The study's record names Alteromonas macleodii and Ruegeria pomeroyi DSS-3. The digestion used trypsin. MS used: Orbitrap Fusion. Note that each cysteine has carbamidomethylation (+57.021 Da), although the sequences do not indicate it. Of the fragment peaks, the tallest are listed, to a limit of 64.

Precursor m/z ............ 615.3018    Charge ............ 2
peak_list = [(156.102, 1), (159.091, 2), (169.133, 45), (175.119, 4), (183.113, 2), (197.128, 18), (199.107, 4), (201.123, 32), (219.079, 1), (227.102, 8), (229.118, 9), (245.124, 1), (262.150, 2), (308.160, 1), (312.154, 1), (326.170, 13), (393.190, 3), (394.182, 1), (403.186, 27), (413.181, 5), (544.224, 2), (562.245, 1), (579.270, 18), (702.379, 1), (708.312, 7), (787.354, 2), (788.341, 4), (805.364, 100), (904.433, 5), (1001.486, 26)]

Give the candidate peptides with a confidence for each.
DLPVPEWMSR
Estimated confidence: very strong

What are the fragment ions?
175.119 is y1, 262.150 is y2, 393.190 is y3, 579.270 is y4, 708.312 is y5, 805.364 is y6, 403.186 is y6++, 904.433 is y7, 1001.486 is y8, 229.118 is b2, 326.170 is b3, 245.124 is y2-NH3, 562.245 is y4-NH3, 787.354 is y6-H2O, 788.341 is y6-NH3, 394.182 is y6-H2O++, 308.160 is b3-H2O, 201.123 is a2, 169.133 is internal PV-CO, 197.128 is internal PV, 199.107 is internal PE-CO, 219.079 is internal MS, 227.102 is internal PE, 413.181 is internal PEW, 544.224 is internal PEWM, 159.091 is imm. W

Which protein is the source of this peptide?
Pyridoxal-phosphate dependent enzyme (SPO1921, Q5LS49, Ruegeria pomeroyi), residues 323 to 332.